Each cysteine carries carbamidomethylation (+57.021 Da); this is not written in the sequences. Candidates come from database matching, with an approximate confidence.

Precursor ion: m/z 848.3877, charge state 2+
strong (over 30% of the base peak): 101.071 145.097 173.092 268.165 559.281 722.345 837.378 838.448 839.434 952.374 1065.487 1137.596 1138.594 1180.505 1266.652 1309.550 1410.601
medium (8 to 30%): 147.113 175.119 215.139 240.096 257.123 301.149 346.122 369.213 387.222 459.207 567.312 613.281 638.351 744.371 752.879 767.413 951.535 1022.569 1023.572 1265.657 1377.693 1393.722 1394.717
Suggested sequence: ATLTEDLDDYPATDR, 99%
Mods: none; Molecular formula: C71H110N18O30; Explained intensity: 52%; Source protein: Arginine catabolism protein (RL0291, Q1MMM1); Order not shown by the fragments: A1-T2, P11-D14
Ions assigned:
a2: 145.097
b2: 173.092
y1: 175.119
int. TL: 215.139
b3-H2O: 268.165
int. TED: 346.122
b4-H2O: 369.213
b4: 387.222
int. LTED: 459.207
y5: 559.281
b6-H2O: 613.281
y6: 722.345
b7: 744.371
y7: 837.378
y9: 1065.487
y10: 1180.505
y11: 1309.550
y12: 1410.601

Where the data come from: The protein sample was treated with trypsin for digestion. Instrument: Orbitrap Exploris 480, HCD.